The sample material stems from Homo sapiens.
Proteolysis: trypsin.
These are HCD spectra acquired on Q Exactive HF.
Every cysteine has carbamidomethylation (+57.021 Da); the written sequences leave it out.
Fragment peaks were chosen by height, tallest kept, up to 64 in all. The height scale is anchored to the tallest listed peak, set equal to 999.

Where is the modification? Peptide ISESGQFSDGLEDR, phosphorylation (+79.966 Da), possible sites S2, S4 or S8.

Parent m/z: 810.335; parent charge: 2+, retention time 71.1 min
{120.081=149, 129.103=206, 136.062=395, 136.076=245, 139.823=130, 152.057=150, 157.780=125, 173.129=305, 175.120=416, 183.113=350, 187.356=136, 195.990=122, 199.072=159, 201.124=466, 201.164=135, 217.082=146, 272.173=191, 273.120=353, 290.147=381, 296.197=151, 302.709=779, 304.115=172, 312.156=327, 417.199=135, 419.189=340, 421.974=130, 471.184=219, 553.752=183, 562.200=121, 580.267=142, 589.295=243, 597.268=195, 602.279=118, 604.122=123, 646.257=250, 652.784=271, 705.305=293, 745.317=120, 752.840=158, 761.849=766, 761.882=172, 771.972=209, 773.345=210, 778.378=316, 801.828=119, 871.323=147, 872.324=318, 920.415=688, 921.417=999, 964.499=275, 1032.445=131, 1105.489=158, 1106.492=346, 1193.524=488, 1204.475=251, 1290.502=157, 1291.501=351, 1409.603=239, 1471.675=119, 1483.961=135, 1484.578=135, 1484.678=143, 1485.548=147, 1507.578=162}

The site is S8, that is, ISESGQFS[+79.9663]DGLEDR. Ion evidence (b4 at 417.199, b6 at 602.279 and y7 at 871.323) fits S8, not S4. Localization to S8 is in line with b2 at 201.124, y7 at 871.323 and y11 at 1290.502; localization to S2 is not.

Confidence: confident, 99%
Fragment matches: 120.08 is F immonium, 173.13 is a2, 175.12 is y1, 183.11 is b2-H2O, 201.12 is b2, 273.12 is y2-NH3, 290.15 is y2, 304.12 is int(SES), 312.16 is b3-H2O, 417.20 is b4, 419.19 is y3, 589.30 is y5, 602.28 is b6, 773.35 is y7-H3PO4, 801.83 is parent-NH3++, 871.32 is y7, 920.42 is y8-H3PO4, 1105.49 is y10-H3PO4, 1290.50 is y11